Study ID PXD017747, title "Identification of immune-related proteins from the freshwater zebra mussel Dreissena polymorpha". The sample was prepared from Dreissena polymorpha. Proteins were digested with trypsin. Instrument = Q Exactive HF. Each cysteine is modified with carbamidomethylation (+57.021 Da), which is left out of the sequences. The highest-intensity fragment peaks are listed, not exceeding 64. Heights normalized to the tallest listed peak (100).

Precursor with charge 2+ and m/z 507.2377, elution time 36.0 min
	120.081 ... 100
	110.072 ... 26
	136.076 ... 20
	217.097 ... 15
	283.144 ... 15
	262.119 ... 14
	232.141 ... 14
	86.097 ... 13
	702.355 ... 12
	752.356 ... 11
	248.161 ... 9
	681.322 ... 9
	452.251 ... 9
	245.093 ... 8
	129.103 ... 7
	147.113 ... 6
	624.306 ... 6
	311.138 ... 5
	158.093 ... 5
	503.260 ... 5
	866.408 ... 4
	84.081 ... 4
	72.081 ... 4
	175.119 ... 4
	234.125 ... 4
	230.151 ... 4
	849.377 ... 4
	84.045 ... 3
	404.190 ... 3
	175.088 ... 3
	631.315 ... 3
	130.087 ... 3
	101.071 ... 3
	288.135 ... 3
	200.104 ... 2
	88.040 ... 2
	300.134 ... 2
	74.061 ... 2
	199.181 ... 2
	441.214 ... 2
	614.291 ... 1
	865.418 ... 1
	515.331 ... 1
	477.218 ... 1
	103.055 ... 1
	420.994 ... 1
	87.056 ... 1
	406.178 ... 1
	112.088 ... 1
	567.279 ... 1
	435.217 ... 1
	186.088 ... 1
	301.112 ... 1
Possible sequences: {"FNAGGDGFTK": "99%"}
Calculated monoisotopic mass: 1012.4614 Da; Intensity explained: 56%; Order taken from the database: G7-F8
Fragment assignments:
	120.081 ... 100 [immonium F]
	110.072 ... 26 [?]
	136.076 ... 20 [?]
	217.097 ... 15 [?]
	283.144 ... 15 [?]
	262.119 ... 14 [b2+]
	232.141 ... 14 [?]
	86.097 ... 13 [?]
	702.355 ... 12 [?]
	752.356 ... 11 [y8+]
	248.161 ... 9 [y2+]
	681.322 ... 9 [y7+]
	452.251 ... 9 [y4+]
	245.093 ... 8 [b2-NH3+]
	129.103 ... 7 [y1-H2O+]
	147.113 ... 6 [y1+]
	624.306 ... 6 [y6+]
	311.138 ... 5 [?]
	158.093 ... 5 [internal NA-CO]
	503.260 ... 5 [?]
	866.408 ... 4 [y9+]
	84.081 ... 4 [immonium K-NH3]
	72.081 ... 4 [?]
	175.119 ... 4 [?]
	234.125 ... 4 [a2+]
	230.151 ... 4 [y2-H2O+]
	849.377 ... 4 [y9-NH3+]
	84.045 ... 3 [?]
	404.190 ... 3 [?]
	175.088 ... 3 [?]
	631.315 ... 3 [?]
	130.087 ... 3 [y1-NH3+]
	101.071 ... 3 [?]
	288.135 ... 3 [?]
	200.104 ... 2 [?]
	88.040 ... 2 [immonium D]
	300.134 ... 2 [?]
	74.061 ... 2 [immonium T]
	199.181 ... 2 [?]
	441.214 ... 2 [?]
	614.291 ... 1 [?]
	865.418 ... 1 [?]
	515.331 ... 1 [?]
	477.218 ... 1 [?]
	103.055 ... 1 [?]
	420.994 ... 1 [?]
	87.056 ... 1 [immonium N]
	406.178 ... 1 [?]
	112.088 ... 1 [?]
	567.279 ... 1 [y5+]
	435.217 ... 1 [?]
	186.088 ... 1 [internal NA]
	301.112 ... 1 [internal AGGD]